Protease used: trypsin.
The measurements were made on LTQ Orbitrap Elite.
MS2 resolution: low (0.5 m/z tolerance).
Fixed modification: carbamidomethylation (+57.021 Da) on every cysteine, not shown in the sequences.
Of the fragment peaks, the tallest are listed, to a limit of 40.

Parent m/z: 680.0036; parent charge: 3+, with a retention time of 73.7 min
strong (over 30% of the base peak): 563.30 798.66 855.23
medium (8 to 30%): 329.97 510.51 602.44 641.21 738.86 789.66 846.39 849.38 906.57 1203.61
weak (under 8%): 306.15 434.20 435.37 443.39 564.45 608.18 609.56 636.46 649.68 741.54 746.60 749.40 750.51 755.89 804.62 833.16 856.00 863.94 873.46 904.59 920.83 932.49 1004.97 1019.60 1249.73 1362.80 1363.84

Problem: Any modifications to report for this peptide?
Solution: Modified: yes (formylation on S12).

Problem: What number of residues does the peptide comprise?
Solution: 18 residues long.

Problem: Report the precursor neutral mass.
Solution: With 1.00728 as the proton mass, (m/z − 1.00728) × 3 = 2036.989 Da.

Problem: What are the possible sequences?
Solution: APVDFGYVGIDS(fo)ILEQMR
Match probability: 90%

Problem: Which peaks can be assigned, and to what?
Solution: y2 at 306.15 | y3 at 434.20 | y4 at 563.30 | y6 at 789.66 | y7 at 904.59 | b7 at 750.51 | b8 at 849.38 | b9 at 906.57 | b12 at 1249.73 | b13 at 1362.80 | b14++ at 738.86 | b17++ at 932.49 | y5-H2O++ at 329.97 | b10++ or y8++ at 510.51 | y4 isotope at 564.45 | b13 isotope at 1363.84

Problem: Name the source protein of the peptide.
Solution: Septin-9 (Septin9, Q9QZR6), residues 252 to 269; number of other genes with the same peptide: 1.

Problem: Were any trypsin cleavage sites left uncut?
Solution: It has none.